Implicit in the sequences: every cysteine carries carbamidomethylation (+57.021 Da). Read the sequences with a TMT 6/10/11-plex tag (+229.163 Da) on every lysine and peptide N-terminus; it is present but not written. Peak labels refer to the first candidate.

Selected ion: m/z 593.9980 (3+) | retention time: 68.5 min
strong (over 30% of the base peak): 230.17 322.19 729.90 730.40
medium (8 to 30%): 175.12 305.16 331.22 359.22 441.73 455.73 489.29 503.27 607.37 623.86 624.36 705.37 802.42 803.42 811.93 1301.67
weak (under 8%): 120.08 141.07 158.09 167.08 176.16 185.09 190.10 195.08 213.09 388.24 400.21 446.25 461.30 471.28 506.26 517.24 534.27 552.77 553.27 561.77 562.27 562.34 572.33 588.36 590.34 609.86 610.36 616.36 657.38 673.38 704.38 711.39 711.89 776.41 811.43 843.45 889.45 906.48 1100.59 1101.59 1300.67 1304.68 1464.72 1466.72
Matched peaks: 322.19: y2+, 730.40: b10++ iso1, 230.17: tag ion, 729.90: b10++, 175.12: y1+, 624.36: b8++ iso1, 331.22: a1+, 623.86: b8++, 503.27: b3+, 305.16: y2-NH3+, 803.42: b6+ iso1, 359.22: b1+, 802.42: b6+, 213.09: PD internal, 616.36: b4+, 711.89: y11++ iso1, 673.38: b5+, 534.27: y4+, 517.24: y4-NH3+, 158.09: y1-NH3+, 185.09: PD-CO internal, 657.38: SKPD internal, 588.36: a4+, 120.08: imm(F), 711.39: y11++, 446.25: b2+, 889.45: b7+
Proposed sequence: ESGLGESKPDFR
Probability: 0.99
Molecular formula: C72[13C]8H128N18[15N]2O25
Calculated mass: 1778.9569 Da
Mass error: +8.6 ppm
Matched intensity: 62%
Bond coverage: 10 of 11
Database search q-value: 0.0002
Species: Desulfitobacterium hafniense
Observed mass: 1778.972 Da

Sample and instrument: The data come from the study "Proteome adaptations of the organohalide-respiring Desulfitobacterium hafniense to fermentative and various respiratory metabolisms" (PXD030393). This sample is of Desulfitobacterium hafniense DCB-2 origin. Proteolytic enzyme: trypsin. Recorded with HCD fragmentation (instrument: Orbitrap Fusion Lumos).